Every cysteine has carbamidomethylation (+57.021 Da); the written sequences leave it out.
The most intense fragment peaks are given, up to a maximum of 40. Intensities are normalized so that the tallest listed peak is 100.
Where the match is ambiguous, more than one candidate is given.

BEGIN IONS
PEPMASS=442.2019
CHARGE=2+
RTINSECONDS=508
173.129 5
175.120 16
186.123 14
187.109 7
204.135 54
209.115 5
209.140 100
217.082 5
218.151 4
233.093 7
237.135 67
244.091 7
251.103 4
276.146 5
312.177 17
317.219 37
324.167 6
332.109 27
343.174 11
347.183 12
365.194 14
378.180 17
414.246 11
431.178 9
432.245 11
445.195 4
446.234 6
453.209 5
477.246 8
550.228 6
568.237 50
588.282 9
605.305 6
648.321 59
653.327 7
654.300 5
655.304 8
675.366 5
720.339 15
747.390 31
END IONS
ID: YDQVCAK (fairly high, 90%)
Modified residues: only the fixed ones
Calculated mass: 882.3906 Da
Explained intensity: 9%
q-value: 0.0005
Observed mass: 882.389 Da
Stretches of unproven order: A6-K7
Assignments: 218.151 is y2 | 378.180 is y3 | 477.246 is y4 | 605.305 is y5 | 720.339 is y6 | 588.282 is y5-NH3 | 251.103 is a2
Likely co-fragmented peptide: HVSEDLGK [z=2] - 204.135 is y2 | 237.135 is b2 | 317.219 is y3 | 324.167 is b3 | 432.245 is y4 | 453.209 is b4 | 568.237 is b5 | 648.321 is y6 | 747.390 is y7

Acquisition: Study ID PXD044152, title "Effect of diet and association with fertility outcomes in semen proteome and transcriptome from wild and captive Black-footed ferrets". The sample originates from Mustela nigripes. Semen from wild and captive black-footed ferrets kept on different diets (wild prairie dog diet, control horsemeat diet, vitamin E supplemented diet, carcass diet) was profiled by proteomics and transcriptomics to explore links between diet, captivity and fertility. For proteomics, semen from animals of the same diet group was pooled because protein amounts were small. Sample details: material: semen (pooled by diet group); method: C18 nanoLC 60 min, Orbitrap Exploris 480, data-dependent acquisition. Proteins were subjected to digestion with trypsin.